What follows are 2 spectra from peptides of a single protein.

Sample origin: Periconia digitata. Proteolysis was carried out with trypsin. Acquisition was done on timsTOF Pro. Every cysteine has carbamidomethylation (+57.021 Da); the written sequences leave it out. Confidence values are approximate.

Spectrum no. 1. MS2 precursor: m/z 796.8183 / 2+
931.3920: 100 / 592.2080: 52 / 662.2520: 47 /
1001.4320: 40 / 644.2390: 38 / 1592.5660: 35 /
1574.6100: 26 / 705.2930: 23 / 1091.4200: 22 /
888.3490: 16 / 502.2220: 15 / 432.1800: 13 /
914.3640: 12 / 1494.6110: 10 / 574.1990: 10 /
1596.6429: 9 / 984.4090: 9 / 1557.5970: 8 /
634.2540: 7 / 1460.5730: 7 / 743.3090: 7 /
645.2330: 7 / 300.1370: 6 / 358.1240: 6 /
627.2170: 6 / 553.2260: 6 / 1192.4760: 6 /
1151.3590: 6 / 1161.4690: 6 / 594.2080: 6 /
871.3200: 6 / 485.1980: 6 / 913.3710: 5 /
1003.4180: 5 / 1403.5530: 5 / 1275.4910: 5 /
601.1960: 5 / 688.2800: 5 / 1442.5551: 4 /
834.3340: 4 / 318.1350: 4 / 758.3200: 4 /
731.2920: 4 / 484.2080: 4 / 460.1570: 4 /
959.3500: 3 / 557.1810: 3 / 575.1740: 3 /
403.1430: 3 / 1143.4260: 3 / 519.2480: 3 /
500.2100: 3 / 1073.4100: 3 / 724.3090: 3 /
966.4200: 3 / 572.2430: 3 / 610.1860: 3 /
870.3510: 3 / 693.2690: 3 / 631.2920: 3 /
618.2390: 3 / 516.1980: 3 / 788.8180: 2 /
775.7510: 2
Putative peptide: ASQNTCPEICGGQGN
Assignment confidence: very strong
Next best: none
Peak assignments:
931.3920: 100 y9+ / 592.2080: 52 y6+ / 662.2520: 47 b6+ /
1001.4320: 40 b9+ / 644.2390: 38 b6-H2O+ / 1592.5660: 35 unknown /
1574.6100: 26 unknown / 705.2930: 23 y7+ / 1091.4200: 22 y10+ /
888.3490: 16 b8+ / 502.2220: 15 b5+ / 432.1800: 13 y5+ /
914.3640: 12 y9-NH3+ / 1494.6110: 10 unknown / 574.1990: 10 unknown /
1596.6429: 9 unknown / 984.4090: 9 b9-NH3+ / 1557.5970: 8 unknown /
634.2540: 7 a6+ / 1460.5730: 7 b14+ / 743.3090: 7 unknown /
645.2330: 7 b6-NH3+ / 300.1370: 6 unknown / 358.1240: 6 unknown /
627.2170: 6 unknown / 553.2260: 6 unknown / 1192.4760: 6 y11+ /
1151.3590: 6 unknown / 1161.4690: 6 b10+ / 594.2080: 6 unknown /
871.3200: 6 b8-NH3+ / 485.1980: 6 b5-NH3+ / 913.3710: 5 y9-H2O+ /
1003.4180: 5 unknown / 1403.5530: 5 b13+ / 1275.4910: 5 b12+ /
601.1960: 5 unknown / 688.2800: 5 y7-NH3+ / 1442.5551: 4 b14-H2O+ /
834.3340: 4 y8+ / 318.1350: 4 y3+ / 758.3200: 4 unknown /
731.2920: 4 unknown / 484.2080: 4 b5-H2O+ / 460.1570: 4 unknown /
959.3500: 3 unknown / 557.1810: 3 unknown / 575.1740: 3 y6-NH3+ /
403.1430: 3 unknown / 1143.4260: 3 b10-H2O+ / 519.2480: 3 unknown /
500.2100: 3 internal CPEI / 1073.4100: 3 y10-H2O+ / 724.3090: 3 unknown /
966.4200: 3 unknown / 572.2430: 3 unknown / 610.1860: 3 unknown /
870.3510: 3 b8-H2O+ / 693.2690: 3 unknown / 631.2920: 3 unknown /
618.2390: 3 unknown / 516.1980: 3 unknown / 788.8180: 2 unknown /
775.7510: 2 unknown

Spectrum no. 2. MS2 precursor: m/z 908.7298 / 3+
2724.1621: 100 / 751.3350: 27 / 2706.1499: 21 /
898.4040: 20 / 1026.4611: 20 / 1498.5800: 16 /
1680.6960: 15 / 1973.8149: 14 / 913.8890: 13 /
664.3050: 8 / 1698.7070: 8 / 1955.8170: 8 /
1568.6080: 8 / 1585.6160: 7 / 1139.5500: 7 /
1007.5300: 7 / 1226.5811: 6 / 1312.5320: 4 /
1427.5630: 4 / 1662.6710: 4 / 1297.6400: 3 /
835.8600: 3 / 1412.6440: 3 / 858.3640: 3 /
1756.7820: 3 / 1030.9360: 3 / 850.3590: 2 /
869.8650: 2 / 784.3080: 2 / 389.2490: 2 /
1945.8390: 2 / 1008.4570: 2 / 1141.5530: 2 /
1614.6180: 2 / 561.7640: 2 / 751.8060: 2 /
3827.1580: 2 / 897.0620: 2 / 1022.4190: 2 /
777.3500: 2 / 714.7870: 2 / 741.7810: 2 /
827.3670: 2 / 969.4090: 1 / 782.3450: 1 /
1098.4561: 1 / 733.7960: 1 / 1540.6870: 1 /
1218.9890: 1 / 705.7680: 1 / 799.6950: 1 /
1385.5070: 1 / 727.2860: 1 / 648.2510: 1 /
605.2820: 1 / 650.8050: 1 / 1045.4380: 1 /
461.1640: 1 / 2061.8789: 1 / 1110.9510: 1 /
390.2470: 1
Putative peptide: WHGQCIDATNEDASLQFSCDTIR
Assignment confidence: very strong
Next best: none
Peak assignments:
2724.1621: 100 precursor+ / 751.3350: 27 y6+ / 2706.1499: 21 unknown /
898.4040: 20 y7+ / 1026.4611: 20 y8+ / 1498.5800: 16 b13+ /
1680.6960: 15 b15-H2O+ / 1973.8149: 14 b17+ / 913.8890: 13 b16++ /
664.3050: 8 y5+ / 1698.7070: 8 b15+ / 1955.8170: 8 b17-H2O+ /
1568.6080: 8 b14-NH3+ / 1585.6160: 7 b14+ / 1139.5500: 7 y9+ /
1007.5300: 7 unknown / 1226.5811: 6 y10+ / 1312.5320: 4 b11+ /
1427.5630: 4 b12+ / 1662.6710: 4 unknown / 1297.6400: 3 unknown /
835.8600: 3 unknown / 1412.6440: 3 y12+ / 858.3640: 3 unknown /
1756.7820: 3 y15+ / 1030.9360: 3 b18++ / 850.3590: 2 unknown /
869.8650: 2 unknown / 784.3080: 2 b14-H2O++ / 389.2490: 2 y3+ /
1945.8390: 2 a17+ / 1008.4570: 2 y8-H2O+ / 1141.5530: 2 unknown /
1614.6180: 2 unknown / 561.7640: 2 y9-NH3++ / 751.8060: 2 unknown /
3827.1580: 2 unknown / 897.0620: 2 unknown / 1022.4190: 2 b18-NH3++ /
777.3500: 2 unknown / 714.7870: 2 unknown / 741.7810: 2 unknown /
827.3670: 2 unknown / 969.4090: 1 unknown / 782.3450: 1 b6+ /
1098.4561: 1 unknown / 733.7960: 1 unknown / 1540.6870: 1 unknown /
1218.9890: 1 b21++ / 705.7680: 1 b12-NH3++ / 799.6950: 1 unknown /
1385.5070: 1 unknown / 727.2860: 1 unknown / 648.2510: 1 b11-NH3++ /
605.2820: 1 y10-NH3++ / 650.8050: 1 unknown / 1045.4380: 1 unknown /
461.1640: 1 unknown / 2061.8789: 1 unknown / 1110.9510: 1 b19++ /
390.2470: 1 unknown

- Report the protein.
  DUF7707 domain-containing protein (PDIGIT_LOCUS14850, A0A9W4UT97).

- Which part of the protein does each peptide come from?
  ASQNTCPEICGGQGN (52-66), WHGQCIDATNEDASLQFSCDTIR (108-130).

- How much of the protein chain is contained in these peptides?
  Sequence coverage: 38/210 residues, 18%.